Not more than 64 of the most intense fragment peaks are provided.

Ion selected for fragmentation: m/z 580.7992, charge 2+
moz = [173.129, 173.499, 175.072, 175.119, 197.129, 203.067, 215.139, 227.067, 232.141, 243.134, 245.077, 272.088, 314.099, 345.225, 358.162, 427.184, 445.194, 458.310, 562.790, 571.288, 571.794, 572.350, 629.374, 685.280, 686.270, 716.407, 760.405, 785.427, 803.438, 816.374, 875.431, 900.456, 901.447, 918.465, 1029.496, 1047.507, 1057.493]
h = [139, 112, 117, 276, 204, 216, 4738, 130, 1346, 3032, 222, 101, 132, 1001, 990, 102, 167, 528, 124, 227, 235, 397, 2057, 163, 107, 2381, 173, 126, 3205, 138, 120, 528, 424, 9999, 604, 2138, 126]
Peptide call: LEDSSGNLLGR
Certainty: 99%
Elemental formula: C47H81N15O19
Calculated monoisotopic mass: 1159.5833 Da
Mass error: +0.5 ppm
Share of listed intensity explained: 96%
Cleavages seen: 10 of 10
Protein's organism: Homo sapiens
Precursor neutral mass: 1159.584 Da
Peptide ends: one end was not made by the enzyme
Interpreted peaks:
* 175.072 = int(SS)
* 175.119 = y1+
* 203.067 = int(DS)
* 215.139 = a2+
* 227.067 = int(ED-H2O)
* 232.141 = y2+
* 243.134 = b2+
* 245.077 = int(ED)
* 345.225 = y3+
* 358.162 = b3+
* 427.184 = b4-H2O+
* 445.194 = b4+
* 458.310 = y4+
* 571.794 = precursor-H2O++
* 572.350 = y5+
* 629.374 = y6+
* 685.280 = b7-H2O+
* 686.270 = b7-NH3+
* 716.407 = y7+
* 785.427 = y8-H2O+
* 803.438 = y8+
* 816.374 = b8+
* 900.456 = y9-H2O+
* 901.447 = y9-NH3+
* 918.465 = y9+
* 1029.496 = y10-H2O+
* 1047.507 = y10+

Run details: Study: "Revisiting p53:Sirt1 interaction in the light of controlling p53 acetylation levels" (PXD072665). The sample was prepared from Homo sapiens. Conditions of this sample: material: recombinant acetylated p53 with Sirt1; genotype: p53 wild type (tetrameric), acetylated by p300; treatment: Sirt1 deacetylation with NAD+; time: 0 min after Sirt1 addition; extract: ArgC digest. Frag. method: HCD.